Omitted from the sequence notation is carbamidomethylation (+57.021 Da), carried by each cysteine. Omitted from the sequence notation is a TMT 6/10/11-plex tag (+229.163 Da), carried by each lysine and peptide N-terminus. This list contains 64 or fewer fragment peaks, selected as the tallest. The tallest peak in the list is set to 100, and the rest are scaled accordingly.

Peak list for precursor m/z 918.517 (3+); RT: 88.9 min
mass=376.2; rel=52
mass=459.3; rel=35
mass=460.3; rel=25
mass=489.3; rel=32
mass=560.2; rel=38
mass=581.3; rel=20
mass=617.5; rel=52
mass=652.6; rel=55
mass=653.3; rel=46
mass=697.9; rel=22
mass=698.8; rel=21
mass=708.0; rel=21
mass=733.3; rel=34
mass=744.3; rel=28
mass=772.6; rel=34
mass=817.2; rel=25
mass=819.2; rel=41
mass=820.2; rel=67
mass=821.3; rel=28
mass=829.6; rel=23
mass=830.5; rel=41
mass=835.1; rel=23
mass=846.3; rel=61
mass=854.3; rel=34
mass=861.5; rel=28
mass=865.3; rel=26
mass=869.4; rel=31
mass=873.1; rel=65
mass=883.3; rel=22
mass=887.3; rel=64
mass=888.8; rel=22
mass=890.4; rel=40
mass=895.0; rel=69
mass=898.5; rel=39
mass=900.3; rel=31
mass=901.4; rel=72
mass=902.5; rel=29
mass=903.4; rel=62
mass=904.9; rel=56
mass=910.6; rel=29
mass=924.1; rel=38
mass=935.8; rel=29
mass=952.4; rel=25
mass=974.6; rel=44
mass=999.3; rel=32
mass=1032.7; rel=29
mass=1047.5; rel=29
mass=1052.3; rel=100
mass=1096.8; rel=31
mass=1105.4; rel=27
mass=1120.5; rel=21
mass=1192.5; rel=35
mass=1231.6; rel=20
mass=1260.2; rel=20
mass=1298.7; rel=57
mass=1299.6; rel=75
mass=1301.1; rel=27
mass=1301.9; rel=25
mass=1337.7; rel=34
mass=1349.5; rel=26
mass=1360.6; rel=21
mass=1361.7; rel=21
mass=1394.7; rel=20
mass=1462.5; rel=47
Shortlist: {"TYSAPAINAIQGGSFESPKK": "almost certain, 99%"}
PTMs: only the fixed ones | Calculated mass: 2752.5368 Da | Matched intensity: 18% | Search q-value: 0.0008 | Protein match: Oxysterol-binding protein-related protein 3 (OSBPL3, Q9H4L5) | Position in protein: 249-268 | Species: Homo sapiens | Residues whose order the peaks leave open: T1-S3, A4-A6, I7-N8, A9-I10, G13-E16
Marked peaks:
  820.2 b(6)
  376.2 y(1)
  830.5 y(3)
  459.3 y(4)(2+)
  854.3 y(12)(2+) or b(15)(2+)
  733.3 y(2)
  1337.7 y(8)
  1047.5 b(8)
  821.3 b(6) 13C
  697.9 y(9)(2+)
  581.3 b(3)
  1231.6 b(10)
  1394.7 y(9)

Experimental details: The sample was prepared from Homo sapiens. The sample: fraction: 18. The proteins were cleaved with trypsin. Tandem mass spectra were obtained on Orbitrap Fusion Lumos by means of CID fragmentation. Fragment masses are of low resolution, good to about 0.5 m/z.